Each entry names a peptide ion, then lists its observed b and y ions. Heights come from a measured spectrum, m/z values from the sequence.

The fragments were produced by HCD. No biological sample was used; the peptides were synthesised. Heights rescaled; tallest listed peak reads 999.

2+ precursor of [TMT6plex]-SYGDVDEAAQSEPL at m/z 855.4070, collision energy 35
132.102; 50 y1,
229.155; 999 y2,
317.202; 90 b1,
480.266; 60 b2,
652.314; 350 b4,
751.382; 230 b5,
866.409; 420 b6,
995.452; 380 b7,
1066.489; 280 b8,
1137.526; 190 b9,
1265.585; 90 b10,
1352.617; 50 b11,
1481.659; 50 b12

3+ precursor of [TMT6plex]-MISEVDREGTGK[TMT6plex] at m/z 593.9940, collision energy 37
361.211; 428 b1,
376.276; 476 y1,
433.297; 452 y2,
438.759; 999 y6++,
474.295; 262 b2,
496.272; 48 y7++,
530.787; 214 b7++,
534.345; 190 y3,
545.806; 333 y8++,
561.327; 214 b3,
591.366; 595 y4,
610.328; 48 y9++,
623.819; 24 b9++,
653.844; 238 y10++,
674.342; 48 b10++,
690.369; 690 b4,
710.386; 380 y11++,
720.409; 404 y5,
789.438; 262 b5,
904.465; 428 b6

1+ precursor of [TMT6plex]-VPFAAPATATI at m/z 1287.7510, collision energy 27
329.239; 410 b1,
426.291; 10 b2,
573.324; 340 y6,
644.397; 380 b4,
715.434; 999 b5,
812.487; 20 b6,
883.524; 120 b7,
959.520; 539 y10,
984.572; 170 b8,
1055.609; 200 b9,
1156.656; 150 b10

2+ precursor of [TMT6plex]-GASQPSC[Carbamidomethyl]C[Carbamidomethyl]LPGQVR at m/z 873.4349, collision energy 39
175.119; 549 y1,
274.187; 80 y2,
287.192; 390 b1,
358.229; 490 b2,
402.246; 40 y3,
445.261; 599 b3,
556.320; 579 y5,
573.319; 999 b4,
587.279; 20 y10++,
669.404; 120 y6,
757.404; 100 b6,
829.435; 90 y7,
917.435; 90 b7,
989.466; 60 y8,
1076.498; 80 y9,
1077.465; 200 b8,
1173.550; 519 y10,
1190.550; 120 b9,
1301.609; 40 y11,
1388.641; 90 y12,
1459.678; 30 y13,
1472.682; 20 b12

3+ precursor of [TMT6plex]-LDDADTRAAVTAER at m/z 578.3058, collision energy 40
175.119; 430 y1,
304.162; 20 y2,
343.254; 70 b1,
375.199; 30 y3,
437.249; 30 y8++,
458.281; 110 b2,
476.246; 100 y4,
487.773; 999 y9++,
508.764; 20 b7++,
573.308; 240 b3,
575.315; 70 y5,
579.801; 30 b9++,
580.805; 70 y11++,
629.335; 20 b10++,
638.318; 40 y12++,
644.345; 60 b4,
646.352; 90 y6,
679.859; 20 b11++,
715.378; 20 b12++,
717.389; 150 y7,
759.372; 280 b5,
779.899; 20 b13++

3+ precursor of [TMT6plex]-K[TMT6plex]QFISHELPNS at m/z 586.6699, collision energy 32
220.093; 80 y2,
294.218; 20 b1++,
317.146; 480 y3,
358.247; 10 b2++,
430.230; 30 y4,
431.781; 40 b3++,
488.323; 90 b4++,
531.839; 240 b5++,
587.428; 220 b1,
600.369; 350 b6++,
664.890; 999 b7++,
721.432; 370 b8++,
862.555; 10 b3,
975.639; 30 b4,
1062.671; 30 b5

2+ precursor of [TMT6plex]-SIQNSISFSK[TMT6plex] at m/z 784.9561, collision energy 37
317.202; 999 b1,
376.276; 400 y1,
430.286; 539 b2,
463.308; 480 y2,
558.345; 460 b3,
610.376; 300 y3,
672.388; 400 b4,
697.408; 759 y4,
759.420; 569 b5,
810.492; 200 y5,
872.504; 280 b6,
897.524; 260 y6,
959.536; 250 b7,
1011.567; 230 y7,
1106.604; 70 b8,
1139.626; 170 y8,
1193.636; 60 b9,
1252.710; 70 y9

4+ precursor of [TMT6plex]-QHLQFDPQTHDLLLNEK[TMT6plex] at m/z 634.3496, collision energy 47
120.081; 110 immonium F,
248.147; 240 b2++,
304.690; 100 b3++,
358.229; 699 b1,
368.719; 320 b4++,
376.276; 350 y1,
442.253; 50 b5++,
495.288; 999 b2,
499.766; 350 b6++,
505.318; 170 y2,
526.262; 30 b11+++,
548.293; 30 b7++,
608.372; 260 b3,
612.322; 30 b8++,
619.361; 240 y3,
732.445; 120 y4,
736.430; 80 b4,
788.889; 10 b11++,
845.529; 40 y5,
883.499; 20 b5,
958.613; 20 y6,
998.526; 120 b6,
1073.640; 20 y7

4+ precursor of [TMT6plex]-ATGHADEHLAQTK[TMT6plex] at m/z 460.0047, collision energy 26
239.165; 10 y2++,
298.671; 100 b4++,
303.195; 30 y3++,
334.190; 20 b5++,
338.713; 10 y4++,
350.172; 90 b8+++,
376.276; 110 y1,
387.867; 110 b9+++,
391.703; 30 b6++,
411.546; 150 b10+++,
454.232; 110 b11+++,
456.225; 70 b7++,
459.276; 110 b3,
460.247; 999 y10+++,
463.785; 10 y6++,
477.323; 230 y2,
487.914; 10 b12+++,
524.754; 460 b8++,
581.296; 80 b9++,
585.819; 20 y8++,
605.382; 180 y3,
616.815; 120 b10++,
621.338; 90 y9++,
676.419; 100 y4,
680.844; 20 b11++,
782.399; 30 b6,
911.442; 50 b7

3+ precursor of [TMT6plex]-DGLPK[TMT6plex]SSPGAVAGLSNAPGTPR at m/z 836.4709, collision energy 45
175.119; 310 y1,
272.172; 390 y2,
345.197; 729 b1,
373.219; 40 y3,
402.219; 999 b2,
430.241; 40 y4,
485.310; 110 b5++,
515.303; 649 b3,
527.294; 300 y5,
528.826; 80 b6++,
572.342; 180 b7++,
598.331; 110 y6,
612.355; 60 b4,
649.379; 200 b9++,
684.898; 230 b10++,
712.374; 50 y7,
734.432; 80 b11++,
769.951; 50 b12++,
798.461; 60 b13++,
799.406; 60 y8,
912.490; 20 y9,
969.511; 70 y10,
997.055; 20 y19++,
1040.548; 80 y11,
1139.617; 40 y12,
1210.654; 20 y13,
1267.675; 20 y14,
1364.728; 60 y15,
1451.760; 20 y16,
1538.792; 20 y17

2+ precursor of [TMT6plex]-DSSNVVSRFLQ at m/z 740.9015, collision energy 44
147.076; 310 y1,
260.160; 120 y2,
345.197; 400 b1,
407.229; 30 y3,
432.229; 130 b2,
519.261; 170 b3,
537.791; 290 b8++,
563.330; 70 y4,
611.325; 50 b9++,
633.304; 999 b4,
650.362; 100 y5,
732.373; 759 b5,
749.430; 50 y6,
831.441; 230 b6,
918.473; 60 b7,
962.542; 60 y8,
1049.574; 40 y9,
1136.606; 250 y10

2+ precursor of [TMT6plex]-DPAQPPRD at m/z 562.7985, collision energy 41
345.197; 390 b1,
387.199; 10 y3,
442.250; 60 b2,
484.251; 130 y4,
496.280; 30 b7++,
513.287; 180 b3,
612.310; 30 y5,
641.346; 290 b4,
683.347; 20 y6,
780.400; 999 y7